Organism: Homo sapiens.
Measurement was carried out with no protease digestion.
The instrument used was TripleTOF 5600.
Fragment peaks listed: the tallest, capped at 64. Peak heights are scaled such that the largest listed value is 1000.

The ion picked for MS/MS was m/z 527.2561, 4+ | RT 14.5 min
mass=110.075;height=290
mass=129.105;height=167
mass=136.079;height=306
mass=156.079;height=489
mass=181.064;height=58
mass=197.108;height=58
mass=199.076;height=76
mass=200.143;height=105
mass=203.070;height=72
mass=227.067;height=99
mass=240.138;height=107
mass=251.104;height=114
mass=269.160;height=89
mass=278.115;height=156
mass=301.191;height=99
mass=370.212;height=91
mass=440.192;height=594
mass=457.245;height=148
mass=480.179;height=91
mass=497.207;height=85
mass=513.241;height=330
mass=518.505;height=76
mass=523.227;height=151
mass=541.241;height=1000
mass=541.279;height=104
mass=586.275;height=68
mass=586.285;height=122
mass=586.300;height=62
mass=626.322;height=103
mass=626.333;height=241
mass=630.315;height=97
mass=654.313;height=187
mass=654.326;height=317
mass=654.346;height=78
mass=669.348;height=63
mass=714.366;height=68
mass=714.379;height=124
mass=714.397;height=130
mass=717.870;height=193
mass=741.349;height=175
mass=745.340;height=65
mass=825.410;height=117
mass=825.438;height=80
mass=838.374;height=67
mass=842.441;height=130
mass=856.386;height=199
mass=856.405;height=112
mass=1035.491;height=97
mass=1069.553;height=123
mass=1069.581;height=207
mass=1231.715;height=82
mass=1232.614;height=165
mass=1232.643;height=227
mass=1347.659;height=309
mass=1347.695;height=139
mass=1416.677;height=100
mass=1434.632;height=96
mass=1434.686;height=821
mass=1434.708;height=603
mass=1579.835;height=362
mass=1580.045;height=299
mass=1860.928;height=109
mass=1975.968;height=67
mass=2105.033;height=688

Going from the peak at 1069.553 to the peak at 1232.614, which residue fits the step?
The two peaks differ by 163.061; this matches tyrosine (Y), residue mass 163.063.

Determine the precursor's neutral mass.
2104.995 Da, i.e. (m/z − 1.00728) × 4.

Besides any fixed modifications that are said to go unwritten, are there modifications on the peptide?
None.

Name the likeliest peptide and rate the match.
EDGRTLSDYNIQKESTLH
Confidence: 0.99
Alternative assignments: none

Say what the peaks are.
y1 (156.079); internal SD (203.070); b2-H2O (227.067); y2 (269.160); internal YN (278.115); y3 (370.212); b4-H2O (440.192); y4 (457.245); internal SDYN (480.179); b5-H2O (541.241); y5 (586.285); b6-H2O (654.326); y6 (714.379); y12++ (717.870); b7-H2O (741.349); b14++ (825.410); y7 (842.441); b8-H2O (856.386); y9 (1069.553); y10 (1232.614); y11 (1347.659); y12-H2O (1416.677); y12 (1434.686)

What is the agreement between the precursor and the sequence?
The calculated m/z is 527.2579, so the error is -3.4 ppm.